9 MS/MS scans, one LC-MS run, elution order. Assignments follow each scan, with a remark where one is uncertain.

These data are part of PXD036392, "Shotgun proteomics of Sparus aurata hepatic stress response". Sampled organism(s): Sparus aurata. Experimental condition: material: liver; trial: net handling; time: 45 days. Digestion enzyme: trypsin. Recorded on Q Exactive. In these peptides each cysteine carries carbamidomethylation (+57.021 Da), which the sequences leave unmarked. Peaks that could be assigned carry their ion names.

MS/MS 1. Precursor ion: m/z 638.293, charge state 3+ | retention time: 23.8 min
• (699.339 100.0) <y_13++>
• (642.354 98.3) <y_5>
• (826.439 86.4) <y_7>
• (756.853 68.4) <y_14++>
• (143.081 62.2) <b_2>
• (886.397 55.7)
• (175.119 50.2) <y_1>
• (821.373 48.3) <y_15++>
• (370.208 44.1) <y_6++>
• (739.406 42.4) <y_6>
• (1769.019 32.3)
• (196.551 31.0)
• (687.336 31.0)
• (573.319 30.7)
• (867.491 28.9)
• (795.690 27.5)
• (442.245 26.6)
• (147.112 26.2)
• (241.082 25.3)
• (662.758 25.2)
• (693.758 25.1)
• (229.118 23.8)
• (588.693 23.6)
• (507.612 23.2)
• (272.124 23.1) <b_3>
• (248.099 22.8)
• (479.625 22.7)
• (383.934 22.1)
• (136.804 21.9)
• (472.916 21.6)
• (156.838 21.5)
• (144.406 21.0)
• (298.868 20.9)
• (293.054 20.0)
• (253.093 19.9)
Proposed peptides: {"AAEEDGGARDDSPPIQER": "90%"}

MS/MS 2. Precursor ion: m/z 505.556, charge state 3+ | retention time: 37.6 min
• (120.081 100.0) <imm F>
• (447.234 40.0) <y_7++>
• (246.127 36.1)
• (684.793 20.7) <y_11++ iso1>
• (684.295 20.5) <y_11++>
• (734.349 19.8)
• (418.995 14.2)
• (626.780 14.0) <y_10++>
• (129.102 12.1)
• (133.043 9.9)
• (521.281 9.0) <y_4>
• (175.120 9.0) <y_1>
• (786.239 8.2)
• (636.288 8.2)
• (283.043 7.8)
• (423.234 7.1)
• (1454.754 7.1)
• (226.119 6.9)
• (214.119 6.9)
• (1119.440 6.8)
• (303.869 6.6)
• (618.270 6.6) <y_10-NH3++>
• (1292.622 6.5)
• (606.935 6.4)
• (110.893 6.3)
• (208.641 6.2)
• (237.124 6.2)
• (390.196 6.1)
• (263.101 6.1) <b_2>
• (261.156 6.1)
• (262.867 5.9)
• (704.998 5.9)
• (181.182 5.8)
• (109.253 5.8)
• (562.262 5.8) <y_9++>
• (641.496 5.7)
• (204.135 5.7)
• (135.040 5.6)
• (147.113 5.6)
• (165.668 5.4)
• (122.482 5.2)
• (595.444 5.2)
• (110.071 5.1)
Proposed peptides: {"FDEDDTRDAQFR": "99%"}

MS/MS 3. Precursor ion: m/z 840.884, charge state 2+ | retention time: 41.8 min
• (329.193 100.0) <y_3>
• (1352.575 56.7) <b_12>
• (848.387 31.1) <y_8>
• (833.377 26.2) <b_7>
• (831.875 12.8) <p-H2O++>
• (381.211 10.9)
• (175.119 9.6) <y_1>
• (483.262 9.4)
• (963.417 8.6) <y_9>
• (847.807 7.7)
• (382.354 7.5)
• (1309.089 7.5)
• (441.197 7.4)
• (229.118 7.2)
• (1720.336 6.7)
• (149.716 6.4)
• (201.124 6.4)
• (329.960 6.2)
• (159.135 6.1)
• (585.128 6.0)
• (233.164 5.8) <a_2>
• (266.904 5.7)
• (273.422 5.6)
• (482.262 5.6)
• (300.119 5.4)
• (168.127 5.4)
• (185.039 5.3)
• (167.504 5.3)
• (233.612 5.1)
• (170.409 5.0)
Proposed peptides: {"IFRDGEDSGPYDGPR": "90%"}

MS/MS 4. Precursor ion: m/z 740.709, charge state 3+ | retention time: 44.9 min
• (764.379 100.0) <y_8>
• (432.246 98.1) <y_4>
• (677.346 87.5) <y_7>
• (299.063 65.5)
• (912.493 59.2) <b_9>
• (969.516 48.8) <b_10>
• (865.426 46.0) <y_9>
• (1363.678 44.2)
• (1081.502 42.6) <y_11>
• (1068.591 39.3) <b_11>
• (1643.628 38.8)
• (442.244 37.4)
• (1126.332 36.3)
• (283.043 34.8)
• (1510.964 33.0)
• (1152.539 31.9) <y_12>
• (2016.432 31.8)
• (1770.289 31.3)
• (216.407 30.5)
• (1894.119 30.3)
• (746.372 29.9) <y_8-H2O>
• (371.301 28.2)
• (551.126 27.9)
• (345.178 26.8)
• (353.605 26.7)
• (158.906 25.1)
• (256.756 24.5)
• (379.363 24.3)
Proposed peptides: {"KPLGQYGPAGVADTTSGSTPTSK": "90%"}

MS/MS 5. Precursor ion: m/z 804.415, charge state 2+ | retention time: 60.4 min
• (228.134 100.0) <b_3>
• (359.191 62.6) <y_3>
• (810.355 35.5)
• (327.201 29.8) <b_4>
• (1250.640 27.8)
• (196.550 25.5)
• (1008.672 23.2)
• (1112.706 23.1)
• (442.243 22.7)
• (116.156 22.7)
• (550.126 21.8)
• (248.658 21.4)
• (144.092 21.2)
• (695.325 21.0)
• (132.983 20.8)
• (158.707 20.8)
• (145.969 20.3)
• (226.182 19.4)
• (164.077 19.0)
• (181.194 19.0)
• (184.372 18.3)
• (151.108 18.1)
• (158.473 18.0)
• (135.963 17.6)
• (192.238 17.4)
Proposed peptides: {"GAVVIDCGINHIPDK": "60%", "something else": "40%"}

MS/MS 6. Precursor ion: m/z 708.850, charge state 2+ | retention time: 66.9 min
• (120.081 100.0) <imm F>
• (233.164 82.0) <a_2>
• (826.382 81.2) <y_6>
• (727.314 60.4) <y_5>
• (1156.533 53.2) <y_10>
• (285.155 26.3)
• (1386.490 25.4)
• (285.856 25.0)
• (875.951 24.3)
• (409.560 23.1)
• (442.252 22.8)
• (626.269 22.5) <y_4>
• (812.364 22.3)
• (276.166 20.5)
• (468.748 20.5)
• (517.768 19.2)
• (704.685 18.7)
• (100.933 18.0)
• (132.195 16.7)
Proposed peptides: {"FLSGSVVTYQCR": "90%"}

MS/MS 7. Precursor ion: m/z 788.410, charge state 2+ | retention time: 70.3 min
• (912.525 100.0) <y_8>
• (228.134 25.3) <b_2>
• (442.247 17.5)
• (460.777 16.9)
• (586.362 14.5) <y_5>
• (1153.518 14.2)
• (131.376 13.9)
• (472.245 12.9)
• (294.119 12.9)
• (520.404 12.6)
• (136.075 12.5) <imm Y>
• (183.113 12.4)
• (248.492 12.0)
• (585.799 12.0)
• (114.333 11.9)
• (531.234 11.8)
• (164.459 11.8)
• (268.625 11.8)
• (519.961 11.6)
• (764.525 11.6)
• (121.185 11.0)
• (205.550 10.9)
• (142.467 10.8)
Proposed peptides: {"LNYGTDPQTGQLLR": "60%", "something else": "40%"}

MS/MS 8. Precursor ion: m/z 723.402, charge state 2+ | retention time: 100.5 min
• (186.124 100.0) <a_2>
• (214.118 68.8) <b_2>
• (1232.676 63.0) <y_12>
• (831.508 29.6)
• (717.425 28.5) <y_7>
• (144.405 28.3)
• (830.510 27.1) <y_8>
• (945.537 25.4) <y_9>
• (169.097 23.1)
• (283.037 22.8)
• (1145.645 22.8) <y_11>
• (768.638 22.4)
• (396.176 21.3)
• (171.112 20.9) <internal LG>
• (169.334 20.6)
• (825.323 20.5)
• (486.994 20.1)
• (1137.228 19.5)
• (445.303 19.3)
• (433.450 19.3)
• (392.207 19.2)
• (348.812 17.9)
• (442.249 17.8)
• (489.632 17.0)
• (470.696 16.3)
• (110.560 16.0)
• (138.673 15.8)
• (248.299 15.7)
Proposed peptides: {"NVSTVDLSVSVLGR": "90%"}

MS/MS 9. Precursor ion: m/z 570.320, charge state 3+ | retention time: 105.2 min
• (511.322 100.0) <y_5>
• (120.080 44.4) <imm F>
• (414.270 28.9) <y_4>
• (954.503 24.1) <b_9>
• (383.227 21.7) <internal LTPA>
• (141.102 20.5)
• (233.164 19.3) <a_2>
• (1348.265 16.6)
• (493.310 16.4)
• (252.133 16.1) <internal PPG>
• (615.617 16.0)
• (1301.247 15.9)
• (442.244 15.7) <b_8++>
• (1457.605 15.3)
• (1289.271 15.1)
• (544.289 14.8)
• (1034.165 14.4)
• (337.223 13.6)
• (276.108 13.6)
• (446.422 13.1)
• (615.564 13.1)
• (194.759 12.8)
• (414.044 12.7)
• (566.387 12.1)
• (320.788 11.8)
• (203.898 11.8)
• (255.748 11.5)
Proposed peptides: {"LFSSHLTPALMPPGLK": "90%"}